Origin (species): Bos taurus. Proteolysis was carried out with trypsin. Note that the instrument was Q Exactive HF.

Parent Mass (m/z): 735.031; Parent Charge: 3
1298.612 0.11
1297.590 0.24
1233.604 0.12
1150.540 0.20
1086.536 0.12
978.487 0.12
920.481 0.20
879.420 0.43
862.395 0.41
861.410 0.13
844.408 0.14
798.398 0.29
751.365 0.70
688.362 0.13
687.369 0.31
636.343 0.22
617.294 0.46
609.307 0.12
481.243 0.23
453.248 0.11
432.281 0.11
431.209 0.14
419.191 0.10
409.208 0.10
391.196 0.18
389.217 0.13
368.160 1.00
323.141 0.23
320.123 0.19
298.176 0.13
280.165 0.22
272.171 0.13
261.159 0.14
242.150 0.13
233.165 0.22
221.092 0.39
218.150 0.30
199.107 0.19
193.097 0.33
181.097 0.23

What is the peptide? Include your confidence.
  GYFIQPTVFGDVQDGM[Oxidation]TIAK: 99%

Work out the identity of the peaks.
368.160 [b3], 751.365 [y7], 617.294 [internal-PTVFGD], 879.420 [y8], 862.395 [y8-NH3], 221.092 [b2], 193.097 [a2], 687.369 [y7-CH4SO], 218.150 [y2], 1297.590 [y12], 481.243 [b4], 181.097 [internal-PT-H2O], 280.165 [internal-PTV-H2O], 233.165 [internal-FI-CO], 636.343 [y6], 1150.540 [y11], 199.107 [internal-PT], 320.123 [internal-FGD], 261.159 [internal-FI], 431.209 [y8-H2O²⁺], 298.176 [internal-PTV], 389.217 [internal-FIQ], 242.150 [internal-IQ], 861.410 [y8-H2O], 1086.536 [y11-CH4SO], 978.487 [y9], 609.307 [b5], 1233.604 [y12-CH4SO], 453.248 [a4], 432.281 [y4], 419.191 [internal-VFGD]

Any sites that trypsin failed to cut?
No site was missed.